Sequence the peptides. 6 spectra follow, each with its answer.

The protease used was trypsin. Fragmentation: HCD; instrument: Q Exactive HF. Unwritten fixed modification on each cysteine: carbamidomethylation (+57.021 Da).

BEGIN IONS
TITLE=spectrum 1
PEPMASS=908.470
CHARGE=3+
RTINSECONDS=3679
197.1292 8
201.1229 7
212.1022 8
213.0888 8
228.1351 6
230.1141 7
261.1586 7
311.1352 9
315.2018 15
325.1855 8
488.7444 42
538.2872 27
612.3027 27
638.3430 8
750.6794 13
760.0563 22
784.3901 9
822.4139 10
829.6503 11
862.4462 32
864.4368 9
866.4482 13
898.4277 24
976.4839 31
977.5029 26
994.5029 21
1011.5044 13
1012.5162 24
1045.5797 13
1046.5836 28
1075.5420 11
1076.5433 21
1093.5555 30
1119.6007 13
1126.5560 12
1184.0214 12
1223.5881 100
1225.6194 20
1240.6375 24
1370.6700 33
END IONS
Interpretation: APNSPVAGQATVFIFPDLNTGNTTYK
Posterior probability: 0.90
Modified residues: none | Chemical formula: C123H187N31O39 | Backbone bonds with an ion: 10 of 25
Peaks accounted for:
| m/z | ion |
|---|---|
| 197.1292 | internal-PV |
| 201.1229 | internal-TV |
| 212.1022 | internal-PN |
| 213.0888 | internal-PD |
| 228.1351 | internal-LN |
| 261.1586 | internal-FI |
| 612.3027 | y11++ |
| 784.3901 | y7 |
| 822.4139 | b9 |
| 898.4277 | y8 |
| 976.4839 | b11-H2O |
| 994.5029 | b11 |
| 1011.5044 | y9 |
| 1075.5420 | b12-H2O |
| 1076.5433 | b12-NH3 |
| 1093.5555 | b12 |
| 1126.5560 | y10 |
| 1223.5881 | y11 |
| 1240.6375 | b13 |
| 1370.6700 | y12 |

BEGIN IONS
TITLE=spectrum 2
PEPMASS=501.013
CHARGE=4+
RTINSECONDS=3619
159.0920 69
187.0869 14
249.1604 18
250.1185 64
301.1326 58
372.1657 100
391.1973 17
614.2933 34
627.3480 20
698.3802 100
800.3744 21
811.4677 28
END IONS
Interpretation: YHAIEWLNYIATELHK
Posterior probability: 0.90
Modified residues: none | Chemical formula: C95H137N23O25 | Backbone bonds with an ion: 7 of 15
Peaks accounted for:
| m/z | ion |
|---|---|
| 159.0920 | imm W |
| 301.1326 | b2 |
| 372.1657 | b3 |
| 391.1973 | internal-LNY |
| 614.2933 | b5 |
| 627.3480 | y5 |
| 698.3802 | y6 |
| 800.3744 | b6 |
| 811.4677 | y7 |

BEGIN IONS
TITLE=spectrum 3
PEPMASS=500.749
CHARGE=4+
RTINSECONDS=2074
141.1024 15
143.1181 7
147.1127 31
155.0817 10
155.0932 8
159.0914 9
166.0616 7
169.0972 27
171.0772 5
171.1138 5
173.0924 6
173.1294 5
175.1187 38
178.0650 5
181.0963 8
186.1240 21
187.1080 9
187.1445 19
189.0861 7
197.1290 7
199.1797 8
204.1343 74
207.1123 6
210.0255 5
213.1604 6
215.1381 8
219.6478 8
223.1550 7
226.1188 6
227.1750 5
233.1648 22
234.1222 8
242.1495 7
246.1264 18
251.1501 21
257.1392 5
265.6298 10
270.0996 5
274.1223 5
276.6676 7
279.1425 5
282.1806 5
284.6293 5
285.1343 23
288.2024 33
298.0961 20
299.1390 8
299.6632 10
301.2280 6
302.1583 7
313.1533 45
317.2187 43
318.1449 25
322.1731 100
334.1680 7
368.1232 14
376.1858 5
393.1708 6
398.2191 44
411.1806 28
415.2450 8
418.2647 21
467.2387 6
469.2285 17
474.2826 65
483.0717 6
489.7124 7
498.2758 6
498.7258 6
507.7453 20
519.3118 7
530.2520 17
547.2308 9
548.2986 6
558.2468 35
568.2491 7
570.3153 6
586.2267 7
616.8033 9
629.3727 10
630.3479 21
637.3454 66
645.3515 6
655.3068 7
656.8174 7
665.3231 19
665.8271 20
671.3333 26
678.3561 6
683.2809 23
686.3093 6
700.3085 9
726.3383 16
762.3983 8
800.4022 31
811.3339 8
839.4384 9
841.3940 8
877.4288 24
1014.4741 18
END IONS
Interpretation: FLHCLPAFHDDQTTLGK
Posterior probability: 0.99
Modified residues: only the fixed ones | Chemical formula: C90H134N24O26S | Backbone bonds with an ion: 12 of 16
Peaks accounted for:
| m/z | ion |
|---|---|
| 147.1127 | y1 |
| 186.1240 | y2-H2O |
| 187.1080 | y2-NH3 |
| 204.1343 | y2 |
| 233.1648 | a2 |
| 282.1806 | internal-LPA |
| 317.2187 | y3 |
| 398.2191 | b3 |
| 411.1806 | internal-LHC |
| 418.2647 | y4 |
| 507.7453 | y9++ |
| 519.3118 | y5 |
| 530.2520 | a4 |
| 558.2468 | b4 |
| 568.2491 | internal-PAFHD |
| 616.8033 | y11++ |
| 629.3727 | y6-H2O |
| 630.3479 | y6-NH3 |
| 656.8174 | y12-NH3++ |
| 665.3231 | y12++ |
| 665.8271 | y12++ isotope |
| 671.3333 | b5 |
| 683.2809 | internal-PAFHDD |
| 762.3983 | y7 |
| 877.4288 | y8 |
| 1014.4741 | y9 |

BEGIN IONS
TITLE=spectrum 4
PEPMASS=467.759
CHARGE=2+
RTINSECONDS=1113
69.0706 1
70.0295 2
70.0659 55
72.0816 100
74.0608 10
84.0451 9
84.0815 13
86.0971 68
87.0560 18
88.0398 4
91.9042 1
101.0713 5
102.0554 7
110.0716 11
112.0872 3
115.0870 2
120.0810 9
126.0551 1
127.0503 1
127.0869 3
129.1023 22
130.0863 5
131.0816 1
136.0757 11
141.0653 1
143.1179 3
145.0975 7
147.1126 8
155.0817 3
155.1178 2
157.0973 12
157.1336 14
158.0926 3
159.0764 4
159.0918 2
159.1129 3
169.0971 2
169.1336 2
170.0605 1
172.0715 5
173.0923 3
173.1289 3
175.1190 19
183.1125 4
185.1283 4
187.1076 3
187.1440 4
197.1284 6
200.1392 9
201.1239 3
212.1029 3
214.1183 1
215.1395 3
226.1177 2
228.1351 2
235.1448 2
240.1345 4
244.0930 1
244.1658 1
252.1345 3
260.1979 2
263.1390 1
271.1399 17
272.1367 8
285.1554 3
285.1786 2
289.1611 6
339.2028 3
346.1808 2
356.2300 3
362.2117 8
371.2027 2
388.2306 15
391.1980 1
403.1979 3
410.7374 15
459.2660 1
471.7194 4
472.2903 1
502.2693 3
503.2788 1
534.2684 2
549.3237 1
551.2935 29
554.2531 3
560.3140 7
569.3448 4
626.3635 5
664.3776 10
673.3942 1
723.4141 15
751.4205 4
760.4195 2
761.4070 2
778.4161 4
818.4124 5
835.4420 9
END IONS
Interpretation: VGNLYVNR
Posterior probability: 0.99
Modified residues: none | Chemical formula: C41H67N13O12 | Backbone bonds with an ion: 7 of 7
Peaks accounted for:
| m/z | ion |
|---|---|
| 72.0816 | imm V |
| 86.0971 | imm L/I |
| 87.0560 | imm N |
| 112.0872 | imm R-NH3 |
| 129.1023 | a2 |
| 136.0757 | imm Y |
| 157.0973 | b2 |
| 158.0926 | y1-NH3 |
| 172.0715 | internal-GN |
| 175.1190 | y1 |
| 200.1392 | internal-NL-CO |
| 214.1183 | internal-VN |
| 228.1351 | internal-NL |
| 235.1448 | internal-YV-CO |
| 263.1390 | internal-YV |
| 271.1399 | b3 |
| 272.1367 | y2-NH3 |
| 285.1554 | internal-GNL |
| 289.1611 | y2 |
| 371.2027 | y3-NH3 |
| 388.2306 | y3 |
| 391.1980 | internal-NLY |
| 534.2684 | y4-NH3 |
| 551.2935 | y4 |
| 664.3776 | y5 |
| 778.4161 | y6 |
| 818.4124 | y7-NH3 |
| 835.4420 | y7 |

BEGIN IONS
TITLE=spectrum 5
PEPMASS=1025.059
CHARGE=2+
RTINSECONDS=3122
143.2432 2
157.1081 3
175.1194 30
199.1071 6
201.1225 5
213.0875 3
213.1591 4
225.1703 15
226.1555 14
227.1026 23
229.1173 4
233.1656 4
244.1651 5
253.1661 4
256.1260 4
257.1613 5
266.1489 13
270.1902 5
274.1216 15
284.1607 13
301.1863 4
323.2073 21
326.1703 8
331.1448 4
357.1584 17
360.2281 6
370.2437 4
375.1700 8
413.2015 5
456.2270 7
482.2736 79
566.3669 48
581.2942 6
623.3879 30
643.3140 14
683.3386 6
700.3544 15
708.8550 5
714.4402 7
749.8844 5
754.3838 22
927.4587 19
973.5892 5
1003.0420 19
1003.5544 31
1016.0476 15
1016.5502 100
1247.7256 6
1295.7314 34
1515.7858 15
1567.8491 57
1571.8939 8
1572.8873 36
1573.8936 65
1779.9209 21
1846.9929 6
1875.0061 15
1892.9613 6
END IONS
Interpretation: RLPDNSAPYTSTIVFLVR
Posterior probability: 0.90
Modified residues: none | Chemical formula: C93H149N25O27 | Backbone bonds with an ion: 7 of 17
Peaks accounted for:
| m/z | ion |
|---|---|
| 157.1081 | y1-H2O |
| 175.1194 | y1 |
| 213.0875 | internal-PD |
| 213.1591 | internal-IV |
| 253.1661 | b2-NH3 |
| 257.1613 | y2-NH3 |
| 270.1902 | b2 |
| 326.1703 | internal-LPD |
| 360.2281 | internal-IVF |
| 370.2437 | y3-NH3 |
| 482.2736 | b4 |
| 643.3140 | b12-H2O++ |
| 683.3386 | b6 |
| 700.3544 | b13-NH3++ |
| 708.8550 | b13++ |
| 749.8844 | b14-NH3++ |
| 754.3838 | b7 |
| 1016.0476 | precursor-H2O++ |
| 1016.5502 | precursor-NH3++ |
| 1295.7314 | y11 |
| 1515.7858 | b14 |
| 1567.8491 | y14 |
| 1779.9209 | y16 |
| 1875.0061 | b17 |

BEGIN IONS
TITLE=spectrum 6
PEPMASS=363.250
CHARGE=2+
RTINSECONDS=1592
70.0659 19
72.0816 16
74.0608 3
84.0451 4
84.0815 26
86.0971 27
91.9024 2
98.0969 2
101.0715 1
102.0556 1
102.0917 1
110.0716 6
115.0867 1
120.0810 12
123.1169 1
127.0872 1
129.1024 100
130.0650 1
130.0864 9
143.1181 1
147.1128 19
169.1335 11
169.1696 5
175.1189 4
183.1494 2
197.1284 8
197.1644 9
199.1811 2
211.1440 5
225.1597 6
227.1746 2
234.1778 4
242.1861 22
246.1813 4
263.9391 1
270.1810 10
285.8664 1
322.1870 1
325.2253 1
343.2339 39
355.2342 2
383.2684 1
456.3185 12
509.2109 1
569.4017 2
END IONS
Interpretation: VIGLPVK
Posterior probability: 0.90
Modified residues: none | Chemical formula: C35H64N8O8 | Backbone bonds with an ion: 4 of 6
Peaks accounted for:
| m/z | ion |
|---|---|
| 70.0659 | imm P |
| 72.0816 | imm V |
| 84.0815 | imm K-NH3 |
| 86.0971 | imm L/I |
| 129.1024 | y1-H2O |
| 130.0864 | y1-NH3 |
| 147.1128 | y1 |
| 169.1335 | internal-PV-CO |
| 183.1494 | internal-LP-CO |
| 197.1284 | internal-PV |
| 211.1440 | internal-LP |
| 242.1861 | a3 |
| 246.1813 | y2 |
| 270.1810 | b3 |
| 325.2253 | y3-H2O |
| 343.2339 | y3 |
| 383.2684 | b4 |
| 456.3185 | y4 |